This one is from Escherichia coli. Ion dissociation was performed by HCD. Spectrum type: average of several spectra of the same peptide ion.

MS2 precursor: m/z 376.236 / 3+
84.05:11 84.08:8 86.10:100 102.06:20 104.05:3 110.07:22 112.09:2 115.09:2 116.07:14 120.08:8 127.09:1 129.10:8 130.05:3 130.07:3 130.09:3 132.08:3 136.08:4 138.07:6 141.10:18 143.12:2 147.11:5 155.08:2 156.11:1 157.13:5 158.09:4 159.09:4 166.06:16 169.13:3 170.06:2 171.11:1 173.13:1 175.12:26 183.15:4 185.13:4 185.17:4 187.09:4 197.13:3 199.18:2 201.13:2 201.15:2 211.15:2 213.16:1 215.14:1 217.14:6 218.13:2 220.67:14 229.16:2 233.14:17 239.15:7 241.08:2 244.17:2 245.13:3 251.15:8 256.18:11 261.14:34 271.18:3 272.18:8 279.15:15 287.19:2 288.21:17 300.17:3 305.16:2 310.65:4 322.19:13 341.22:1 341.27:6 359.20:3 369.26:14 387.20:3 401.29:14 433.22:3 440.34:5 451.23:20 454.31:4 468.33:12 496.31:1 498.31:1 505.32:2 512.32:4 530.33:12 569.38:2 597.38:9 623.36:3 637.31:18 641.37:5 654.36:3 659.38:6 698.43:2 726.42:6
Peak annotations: 84.05 (imm(E-H2O)), 86.10 (imm(L/I)), 102.06 (imm(E)), 112.09 (imm(R-NH3)), 120.08 (b(2)-NH3²⁺), 158.09 (y(1)-NH3), 175.12 (y(1)), 201.15 (y(3)²⁺), 239.15 (b(2)-NH3), 256.18 (b(2)), 271.18 (y(2)-NH3), 288.21 (y(2)), 341.27 (a(3)), 369.26 (b(3)), 401.29 (y(3)), 440.34 (a(4)), 468.33 (b(4)), 498.31 (int. RIVE), 505.32 (y(8)-H2O²⁺), 512.32 (y(4)-H2O), 530.33 (y(4)), 569.38 (a(5)), 597.38 (b(5)), 641.37 (y(5)-H2O), 659.38 (y(5)), 698.43 (a(6)), 726.42 (b(6))
Peptide call: VRIVEELLR
Confidence: confident, 99%
Lower-ranked matches: none
Elemental formula: C50H91N15O14
Share of listed intensity explained: 46%
Bonds covered: 7 of 8
Protein: Trp operon repressor (trpR, P0A881)
Protein positions: 55-63
Order not fixed by the main ion series: V1-R2